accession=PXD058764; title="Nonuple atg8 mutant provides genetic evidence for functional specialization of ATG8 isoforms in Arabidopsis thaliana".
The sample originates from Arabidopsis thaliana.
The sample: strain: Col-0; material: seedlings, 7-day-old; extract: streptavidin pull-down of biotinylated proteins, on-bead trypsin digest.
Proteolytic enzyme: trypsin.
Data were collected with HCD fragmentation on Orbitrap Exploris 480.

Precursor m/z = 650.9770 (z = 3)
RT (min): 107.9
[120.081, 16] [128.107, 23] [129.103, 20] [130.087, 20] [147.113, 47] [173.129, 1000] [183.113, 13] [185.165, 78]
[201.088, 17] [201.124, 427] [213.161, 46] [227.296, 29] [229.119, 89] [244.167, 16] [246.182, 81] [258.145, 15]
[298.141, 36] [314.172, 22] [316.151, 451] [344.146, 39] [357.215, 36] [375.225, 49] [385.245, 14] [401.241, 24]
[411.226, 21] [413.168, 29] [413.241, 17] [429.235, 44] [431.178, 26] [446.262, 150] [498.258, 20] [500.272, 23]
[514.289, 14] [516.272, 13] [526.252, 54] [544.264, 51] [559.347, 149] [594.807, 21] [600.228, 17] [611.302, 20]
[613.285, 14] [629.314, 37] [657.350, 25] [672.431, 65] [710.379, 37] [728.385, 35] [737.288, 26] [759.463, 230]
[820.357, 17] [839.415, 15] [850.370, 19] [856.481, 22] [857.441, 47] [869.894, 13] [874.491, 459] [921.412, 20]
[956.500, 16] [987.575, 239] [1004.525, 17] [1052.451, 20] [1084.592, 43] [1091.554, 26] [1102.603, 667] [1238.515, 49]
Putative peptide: VIVSGGSIGEMALHFC(+45.99)ER (prob. 90%)
Chemical formula: C83H135N23O25S3 | Mass error: -3.6 ppm | Matched intensity: 6% | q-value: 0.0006 | Source protein: T-complex protein 1 subunit theta (CCT8, Q94K05) | Residues: 293-310 | Organism: Arabidopsis thaliana | Neutral mass: 1949.909 Da
Peak assignments:
  600.228 y4
  737.288 y5
  850.370 y6
  921.412 y7
  1052.451 y8
  1238.515 y10
  820.357 y15^2+
  869.894 y16^2+
  213.161 b2
  185.165 a2
  120.081 imm F